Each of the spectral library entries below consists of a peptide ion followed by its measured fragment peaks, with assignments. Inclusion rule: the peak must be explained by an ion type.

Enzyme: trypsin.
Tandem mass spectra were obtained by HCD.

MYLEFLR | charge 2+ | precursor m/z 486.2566
> 104.053; 51 "imm(M)"
> 120.081; 69 "imm(F)"
> 136.076; 48 "imm(Y)"
> 175.119; 21 "y1"
> 267.117; 91 "a2"
> 435.273; 38 "y3"
> 564.314; 33 "y4"
> 677.399; 100 "y5"
> 840.464; 52 "y6"
Conf.: 99%

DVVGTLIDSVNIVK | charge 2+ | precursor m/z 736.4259
> 185.165; 74 "IV-CO internal"
> 187.108; 100 "a2"
> 213.160; 46 "IV internal"
> 215.103; 79 "b2"
> 215.140; 30 "TL internal"
> 246.181; 20 "y2"
> 473.314; 23 "y4"
> 659.401; 23 "y6"
> 774.448; 43 "y7"
> 887.512; 51 "y8"
> 1101.645; 21 "y10"
> 1158.680; 45 "y11"
Conf.: 99%

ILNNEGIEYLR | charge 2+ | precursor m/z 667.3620
> 175.119; 22 "y1"
> 199.181; 78 "a2"
> 227.176; 30 "b2"
> 228.134; 19 "LN internal"
> 229.094; 14 "NN internal"
> 244.093; 4 "NE internal"
> 288.204; 8 "y2"
> 341.220; 6 "b3"
> 358.138; 8 "NNE internal"
> 438.231; 4 "b4-NH3"
> 451.266; 13 "y3"
> 545.760; 5 "y9-NH3^2"
> 580.309; 29 "y4"
> 584.307; 7 "b5"
> 693.394; 11 "y5"
> 750.416; 84 "y6"
> 861.439; 7 "y7-H2O"
> 862.424; 11 "y7-NH3"
> 879.461; 28 "y7"
> 993.505; 44 "y8"
> 1089.534; 4 "y9-H2O"
> 1090.518; 23 "y9-NH3"
> 1107.544; 100 "y9"
> 1203.589; 9 "y10-NH3"
> 1220.640; 20 "y10"
Conf.: 99%

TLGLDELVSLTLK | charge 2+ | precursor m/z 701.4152
> 187.144; 100 "a2"
> 201.123; 7 "SL internal"
> 215.140; 20 "b2"
> 260.196; 7 "y2"
> 272.160; 25 "b3"
> 561.360; 19 "y5"
> 660.433; 12 "y6"
> 928.486; 13 "b9"
> 1017.584; 18 "y9"
> 1187.695; 44 "y11"
Conf.: 99%

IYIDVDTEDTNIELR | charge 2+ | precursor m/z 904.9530
> 175.119; 13 "y1"
> 187.107; 5 "DV-CO internal"
> 201.124; 4 "ID-CO internal"
> 215.103; 5 "DV internal"
> 217.082; 3 "DT internal"
> 229.118; 13 "ID internal"
> 249.160; 100 "a2"
> 277.155; 83 "b2"
> 288.204; 16 "y2"
> 328.188; 14 "IDV internal"
> 330.129; 3 "DVD internal"
> 390.240; 5 "b3"
> 392.183; 22 "YID internal"
> 417.247; 12 "y3"
> 443.217; 4 "IDVD internal"
> 491.250; 9 "YIDV internal"
> 505.267; 16 "b4"
> 530.331; 3 "y4"
> 576.339; 3 "a5"
> 604.336; 2 "b5"
> 719.366; 2 "b6"
> 745.422; 24 "y6"
> 860.450; 22 "y7"
> 989.489; 21 "y8"
> 1072.528; 2 "y9-H2O"
> 1073.514; 2 "y9-NH3"
> 1090.539; 39 "y9"
> 1187.555; 6 "y10-H2O"
> 1205.566; 77 "y10"
> 1286.620; 3 "y11-H2O"
> 1304.633; 29 "y11"
> 1401.648; 4 "y12-H2O"
> 1402.644; 7 "y12-NH3"
> 1419.665; 58 "y12"
> 1514.744; 2 "y13-H2O"
> 1532.747; 31 "y13"
> 1695.821; 2 "y14"
> 1696.814; 3 "y14 13C"
Conf.: 99%

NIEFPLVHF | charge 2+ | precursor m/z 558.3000
> 120.081; 30 "imm(F)"
> 200.140; 100 "a2"
> 228.135; 20 "b2"
> 303.146; 44 "y2"
> 357.176; 9 "b3"
> 612.353; 17 "y5"
> 759.411; 6 "y6"
Conf.: 99%